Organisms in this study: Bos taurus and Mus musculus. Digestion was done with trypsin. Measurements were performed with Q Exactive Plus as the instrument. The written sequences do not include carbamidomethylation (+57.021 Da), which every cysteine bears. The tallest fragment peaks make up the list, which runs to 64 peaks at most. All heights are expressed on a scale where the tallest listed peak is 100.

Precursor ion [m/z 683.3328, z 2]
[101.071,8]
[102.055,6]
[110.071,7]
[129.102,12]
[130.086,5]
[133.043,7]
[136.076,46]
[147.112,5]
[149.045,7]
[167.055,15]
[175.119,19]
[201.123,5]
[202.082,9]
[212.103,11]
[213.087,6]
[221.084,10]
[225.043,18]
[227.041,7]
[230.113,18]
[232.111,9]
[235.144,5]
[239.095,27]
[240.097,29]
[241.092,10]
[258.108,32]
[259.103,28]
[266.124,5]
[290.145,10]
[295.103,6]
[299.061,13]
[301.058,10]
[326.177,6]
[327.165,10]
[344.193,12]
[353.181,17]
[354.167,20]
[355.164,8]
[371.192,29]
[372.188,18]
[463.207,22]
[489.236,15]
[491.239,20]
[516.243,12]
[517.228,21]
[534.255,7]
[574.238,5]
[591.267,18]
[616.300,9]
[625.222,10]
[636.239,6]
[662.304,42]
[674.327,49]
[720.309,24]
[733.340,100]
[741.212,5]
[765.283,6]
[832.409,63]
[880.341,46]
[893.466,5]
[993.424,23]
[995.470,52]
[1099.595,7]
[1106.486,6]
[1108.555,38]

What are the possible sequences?
QELYVAAQGACR
Confidence in the match: 99%
Other candidates: -

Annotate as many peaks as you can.
a1 = 101.071, Imm-E = 102.055, Imm-C(cam) = 133.043, Imm-Y = 136.076, y1 = 175.119, a2 = 230.113, b2-H2O = 240.097, b2 = 258.108, b3-H2O = 353.181, b3-NH3 = 354.167, b3 = 371.192, y4 = 463.207, b4-H2O = 516.243, b4-NH3 = 517.228, b4 = 534.255, y5-NH3 = 574.238, y5 = 591.267, b5-NH3 = 616.300, y6 = 662.304, prec-H2O(2+) = 674.327, y7 = 733.340, y8 = 832.409, y9 = 995.470, y10 = 1108.555

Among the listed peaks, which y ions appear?
y1, y4, y5, y6, y7, y8, y9 and y10.

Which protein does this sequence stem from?
Agrin (Agrn, A2ASQ1, Mus musculus), residues 635 to 646.

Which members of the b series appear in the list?
b2, b3 and b4.